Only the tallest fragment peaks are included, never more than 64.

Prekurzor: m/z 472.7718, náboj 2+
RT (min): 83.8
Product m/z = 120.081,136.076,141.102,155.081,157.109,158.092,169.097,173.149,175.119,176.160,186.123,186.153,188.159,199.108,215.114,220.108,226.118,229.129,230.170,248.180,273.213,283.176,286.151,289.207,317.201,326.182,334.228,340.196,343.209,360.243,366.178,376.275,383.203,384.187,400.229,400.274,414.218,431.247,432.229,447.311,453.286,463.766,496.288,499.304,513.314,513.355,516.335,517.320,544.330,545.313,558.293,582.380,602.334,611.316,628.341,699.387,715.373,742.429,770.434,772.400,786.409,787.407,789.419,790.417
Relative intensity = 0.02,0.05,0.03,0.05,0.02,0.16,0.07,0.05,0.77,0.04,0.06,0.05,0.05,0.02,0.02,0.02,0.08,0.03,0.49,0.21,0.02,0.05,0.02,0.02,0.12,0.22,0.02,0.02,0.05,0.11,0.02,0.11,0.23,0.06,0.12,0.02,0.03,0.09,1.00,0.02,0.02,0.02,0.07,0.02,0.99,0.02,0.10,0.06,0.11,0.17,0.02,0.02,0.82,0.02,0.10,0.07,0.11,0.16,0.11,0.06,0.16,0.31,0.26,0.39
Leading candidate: (+229.16)-SDIGPAR
Confidence: 0.99
Molecular formula: C37[13C]4H70N11[15N]O13; Calculated mass: 943.5290 Da; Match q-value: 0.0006; Precursor neutral mass: 943.529 Da
Ion assignments: y1 = 175.119, y3 = 343.209, y4 = 400.229, y5 = 513.314, y6 = 628.341, b1 = 317.201, b2 = 432.229, b3 = 545.313, b4 = 602.334, b5 = 699.387, y1-18 = 157.109, y1-17 = 158.092, y2-17 = 229.129, y3-17 = 326.182, y4-17 = 383.203, y5-17 = 496.288, y6-17 = 611.316, b2-18 = 414.218, a1 = 289.207, a3 = 517.320, precursor-18^2+ = 463.766, int. PA-28 = 141.102, int. GP = 155.081, int. PA = 169.097, int. GPA = 226.118, tag ion = 230.170

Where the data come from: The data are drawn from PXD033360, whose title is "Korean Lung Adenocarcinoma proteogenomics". Taxonomy: Homo sapiens. Peptides were generated by digestion with trypsin. MS instrument: Q Exactive | fragmentation: HCD.